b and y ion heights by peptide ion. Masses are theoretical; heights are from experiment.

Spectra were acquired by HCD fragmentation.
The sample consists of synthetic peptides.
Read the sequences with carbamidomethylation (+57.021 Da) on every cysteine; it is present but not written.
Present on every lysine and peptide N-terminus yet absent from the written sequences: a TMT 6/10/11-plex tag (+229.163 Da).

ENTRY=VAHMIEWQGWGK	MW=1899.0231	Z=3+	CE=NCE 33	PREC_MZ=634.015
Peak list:
• 269.17,29 = b3 2+
• 310.19,2 = y3 2+
• 329.24,3 = b1
• 334.69,50 = b4 2+
• 376.28,11 = y1
• 391.23,27 = b5 2+
• 400.28,8 = b2
• 402.73,2 = y5 2+
• 433.30,63 = y2
• 455.75,100 = b6 2+
• 495.77,1 = y6 2+
• 537.33,33 = b3
• 548.79,19 = b7 2+
• 612.82,20 = b8 2+
• 619.38,23 = y3
• 641.33,20 = b9 2+
• 668.38,18 = b4
• 676.40,74 = y4
• 781.46,10 = b5
• 804.46,14 = y5
• 910.50,16 = b6
• 990.54,6 = y6
• 1096.58,3 = b7
• 1119.58,3 = y7
//

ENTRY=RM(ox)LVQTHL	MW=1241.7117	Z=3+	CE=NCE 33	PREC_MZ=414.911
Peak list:
• 132.10,38 = y1
• 193.64,16 = b1 2+
• 267.16,10 = b2 2+
• 269.16,54 = y2
• 299.17,2 = y5 2+
• 323.70,5 = b3 2+
• 370.21,20 = y3
• 373.23,28 = b4 2+
• 386.27,3 = b1
• 437.26,100 = b5 2+
• 487.79,90 = b6 2+
• 498.27,8 = y4
• 556.32,16 = b7 2+
• 597.34,7 = y5
• 710.42,3 = y6
• 745.46,2 = b4
• 873.52,3 = b5
• 974.57,5 = b6
//

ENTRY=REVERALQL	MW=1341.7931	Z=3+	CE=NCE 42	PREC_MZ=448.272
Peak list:
• 132.10,100 = y1
• 193.64,67 = b1 2+
• 258.16,52 = b2 2+
• 260.16,10 = y2
• 307.69,24 = b3 2+
• 372.22,76 = b4 2+
• 386.27,14 = b1
• 450.27,52 = b5 2+
• 485.79,24 = b6 2+
• 515.31,14 = b2
• 542.33,52 = b7 2+
• 600.38,5 = y5
• 614.38,5 = b3
• 729.43,14 = y6
• 743.42,38 = b4
• 828.49,10 = y7
• 957.54,14 = y8
//

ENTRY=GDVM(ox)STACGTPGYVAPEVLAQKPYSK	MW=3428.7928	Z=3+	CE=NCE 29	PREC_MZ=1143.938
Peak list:
• 376.28,24 = y1
• 402.22,21 = b2
• 463.31,9 = y2
• 501.29,12 = b3
• 540.84,12 = y5 2+
• 604.87,12 = y6 2+
• 640.39,12 = y7 2+
• 648.32,13 = b4
• 696.93,9 = y8 2+
• 723.42,100 = y4
• 735.35,5 = b5
• 746.47,16 = y9 2+
• 836.40,13 = b6
• 859.52,90 = y11 2+
• 895.03,32 = y12 2+
• 907.44,23 = b7
• 944.57,13 = y13 2+
• 1067.47,19 = b8
• 1080.68,28 = y5
• 1103.14,68 = y16 2+
• 1124.49,13 = b9
• 1182.17,7 = y18 2+
• 1208.74,18 = y6
• 1225.54,83 = b10
• 1279.78,37 = y7
• 1297.71,10 = y20 2+
• 1354.20,20 = b22 2+
• 1379.61,7 = b12
• 1392.86,27 = y8
• 1491.93,7 = y9
• 1542.68,16 = b13
• 1641.74,13 = b14
• 1712.78,18 = b15
• 1718.03,52 = y11
• 1789.06,23 = y12
//

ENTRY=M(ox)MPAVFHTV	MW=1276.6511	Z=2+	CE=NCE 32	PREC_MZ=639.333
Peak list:
• 110.07,100 = imm H
• 219.13,8 = y2
• 356.19,29 = y3
• 377.21,6 = b1
• 503.26,7 = y4
• 508.25,11 = b2
• 530.27,33 = b7 2+
• 580.79,29 = b8 2+
• 602.33,1 = y5
• 676.34,17 = b4
• 770.42,2 = y7
• 775.40,45 = b5
• 922.47,59 = b6
• 1059.53,1 = b7
//

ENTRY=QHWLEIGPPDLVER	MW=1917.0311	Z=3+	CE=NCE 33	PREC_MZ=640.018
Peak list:
• 175.12,8 = y1
• 248.15,4 = b2 2+
• 304.16,1 = y2
• 341.19,68 = b3 2+
• 358.23,8 = b1
• 364.70,5 = y6 2+
• 397.73,54 = b4 2+
• 403.23,2 = y3
• 413.23,39 = y7 2+
• 441.74,2 = y8 2+
• 462.25,100 = b5 2+
• 495.29,60 = b2
• 516.31,13 = y4
• 518.79,7 = b6 2+
• 547.30,13 = b7 2+
• 595.83,2 = b8 2+
• 619.34,8 = y11 2+
• 631.34,4 = y5
• 644.36,2 = b9 2+
• 681.37,14 = b3
• 701.87,1 = b10 2+
• 728.39,25 = y6
• 794.45,10 = b4
• 825.45,30 = y7
• 882.47,43 = y8
• 923.49,12 = b5
• 995.55,13 = y9
• 1036.58,3 = b6
• 1093.60,6 = b7
• 1124.59,11 = y10
• 1237.68,3 = y11
//

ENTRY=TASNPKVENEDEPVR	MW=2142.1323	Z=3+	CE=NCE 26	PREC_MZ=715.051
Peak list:
• 175.12,15 = y1
• 331.22,2 = b1
• 371.24,21 = y3
• 402.26,2 = b2
• 500.28,50 = y4
• 529.32,6 = b6 2+
• 578.86,6 = b7 2+
• 603.33,6 = b4
• 615.31,5 = y5
• 643.38,13 = b8 2+
• 700.38,13 = b5
• 764.92,9 = b10 2+
• 770.91,10 = y11 2+
• 822.44,100 = b11 2+
• 858.40,6 = y7
• 871.45,2 = y13 2+
• 886.96,44 = b12 2+
• 906.97,4 = y14 2+
• 935.48,4 = b13 2+
• 985.02,19 = b14 2+
• 987.44,3 = y8
• 1086.51,3 = y9
//

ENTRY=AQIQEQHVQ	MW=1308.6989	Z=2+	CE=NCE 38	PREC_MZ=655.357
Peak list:
• 147.08,13 = y1
• 246.14,11 = y2
• 301.21,10 = b1
• 383.20,20 = y3
• 429.27,31 = b2
• 532.79,54 = b7 2+
• 542.35,38 = b3
• 582.32,11 = b8 2+
• 670.41,40 = b4
• 799.45,55 = b5
• 927.51,100 = b6
//